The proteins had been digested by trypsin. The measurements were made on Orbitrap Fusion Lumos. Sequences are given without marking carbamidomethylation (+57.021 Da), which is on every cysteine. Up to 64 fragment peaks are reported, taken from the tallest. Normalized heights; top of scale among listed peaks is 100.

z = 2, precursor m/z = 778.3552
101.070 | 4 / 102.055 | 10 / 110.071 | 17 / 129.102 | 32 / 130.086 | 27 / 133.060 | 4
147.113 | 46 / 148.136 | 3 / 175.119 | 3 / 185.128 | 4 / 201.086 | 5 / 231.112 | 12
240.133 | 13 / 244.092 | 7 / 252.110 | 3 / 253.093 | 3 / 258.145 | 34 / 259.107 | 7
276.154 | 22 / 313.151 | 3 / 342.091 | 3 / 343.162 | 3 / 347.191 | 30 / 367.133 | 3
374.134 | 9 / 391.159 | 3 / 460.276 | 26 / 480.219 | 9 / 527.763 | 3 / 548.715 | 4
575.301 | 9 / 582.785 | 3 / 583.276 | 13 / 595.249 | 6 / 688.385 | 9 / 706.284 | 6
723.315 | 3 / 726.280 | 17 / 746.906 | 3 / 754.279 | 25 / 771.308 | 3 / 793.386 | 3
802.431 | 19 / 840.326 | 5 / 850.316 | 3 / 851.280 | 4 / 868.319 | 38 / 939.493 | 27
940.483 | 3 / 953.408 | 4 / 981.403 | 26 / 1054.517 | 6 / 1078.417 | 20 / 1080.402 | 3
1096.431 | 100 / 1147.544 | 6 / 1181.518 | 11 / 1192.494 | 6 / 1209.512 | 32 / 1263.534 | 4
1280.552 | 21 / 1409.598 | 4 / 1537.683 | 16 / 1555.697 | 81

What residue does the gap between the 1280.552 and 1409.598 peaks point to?
Observed 129.046, residue mass 129.043, matched to glutamate (E).

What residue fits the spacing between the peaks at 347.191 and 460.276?
The difference is 113.085, which corresponds to leucine or isoleucine (L/I), residue mass 113.084.

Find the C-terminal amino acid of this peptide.
Lysine, i.e. K.

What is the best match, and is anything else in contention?
[Gln->pyro-Glu]-QFDQDHNLDLAEK
Probability: 0.99

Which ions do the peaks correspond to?
immonium Q at 101.070; immonium E at 102.055; immonium H at 110.071; y_1-H2O at 129.102; y_1-NH3 at 130.086; y_1 at 147.113; internal-LA at 185.128; internal-AE at 201.086; a_2 at 231.112; internal-DQ at 244.092; internal-HN at 252.110; internal-DH at 253.093; y_2-H2O at 258.145; b_2 at 259.107; y_2 at 276.154; internal-NLD at 343.162; y_3 at 347.191; internal-DHN at 367.133; b_3 at 374.134; internal-FDQ at 391.159; y_4 at 460.276; internal-DHNL at 480.219; y_9++ at 527.763; b_9++ at 548.715; y_5 at 575.301; y_10-H2O++ at 582.785; y_10-NH3++ at 583.276; y_6 at 688.385; a_6 at 726.280; b_6 at 754.279; y_7 at 802.431; a_7 at 840.326; b_7-H2O at 850.316; b_7 at 868.319; y_8 at 939.493; a_8 at 953.408; b_8 at 981.403; y_9 at 1054.517; b_9-H2O at 1078.417; b_9 at 1096.431; a_10 at 1181.518; b_10-NH3 at 1192.494; b_10 at 1209.512; b_11-NH3 at 1263.534; b_11 at 1280.552; b_12 at 1409.598; p at 1555.697

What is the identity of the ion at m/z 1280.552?
The annotation at m/z 1280.552 is b_11, which stands for the first 11 residues (QFDQDHNLDLA), charge 1+.

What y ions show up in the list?
y1, y2, y3, y4, y5, y6, y7, y8 and y9.

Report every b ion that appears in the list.
b2, b3, b6, b7, b8, b9, b10, b11 and b12.

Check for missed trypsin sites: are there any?
No, none.